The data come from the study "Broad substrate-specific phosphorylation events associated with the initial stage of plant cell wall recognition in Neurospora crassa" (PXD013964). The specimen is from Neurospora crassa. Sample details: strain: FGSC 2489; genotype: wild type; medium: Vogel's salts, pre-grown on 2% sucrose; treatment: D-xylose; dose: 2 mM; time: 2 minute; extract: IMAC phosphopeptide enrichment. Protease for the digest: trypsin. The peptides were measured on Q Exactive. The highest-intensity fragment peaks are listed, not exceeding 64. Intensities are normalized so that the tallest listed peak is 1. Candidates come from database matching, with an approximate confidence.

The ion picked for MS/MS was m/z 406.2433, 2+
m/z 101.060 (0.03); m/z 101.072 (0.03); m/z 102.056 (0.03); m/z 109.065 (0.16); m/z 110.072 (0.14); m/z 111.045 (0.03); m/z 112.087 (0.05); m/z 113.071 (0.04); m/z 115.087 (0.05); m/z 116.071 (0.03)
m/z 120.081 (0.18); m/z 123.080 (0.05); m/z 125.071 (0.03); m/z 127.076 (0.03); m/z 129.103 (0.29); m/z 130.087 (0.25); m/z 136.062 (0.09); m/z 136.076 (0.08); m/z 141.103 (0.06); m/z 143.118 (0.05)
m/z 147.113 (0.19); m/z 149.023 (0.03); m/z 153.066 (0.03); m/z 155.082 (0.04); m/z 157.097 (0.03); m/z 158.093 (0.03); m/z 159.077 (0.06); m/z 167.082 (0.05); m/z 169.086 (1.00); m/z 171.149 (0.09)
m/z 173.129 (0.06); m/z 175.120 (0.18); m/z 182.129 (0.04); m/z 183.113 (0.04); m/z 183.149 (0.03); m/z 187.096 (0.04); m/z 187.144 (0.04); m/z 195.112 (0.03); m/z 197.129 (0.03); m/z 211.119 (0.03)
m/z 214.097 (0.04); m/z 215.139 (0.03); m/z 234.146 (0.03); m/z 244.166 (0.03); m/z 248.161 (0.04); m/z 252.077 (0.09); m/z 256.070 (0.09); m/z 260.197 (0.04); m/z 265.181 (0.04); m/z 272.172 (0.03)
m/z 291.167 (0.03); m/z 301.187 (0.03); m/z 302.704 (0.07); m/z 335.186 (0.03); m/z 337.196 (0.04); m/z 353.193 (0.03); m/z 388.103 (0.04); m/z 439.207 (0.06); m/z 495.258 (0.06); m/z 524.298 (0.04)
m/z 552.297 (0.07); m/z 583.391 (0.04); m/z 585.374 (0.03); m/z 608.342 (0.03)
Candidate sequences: {"KSNPPIR": 0.40, "other": 0.60}
Peak assignments: Imm-R-NH3 112.087 | y1-NH3 158.093 | y1 175.120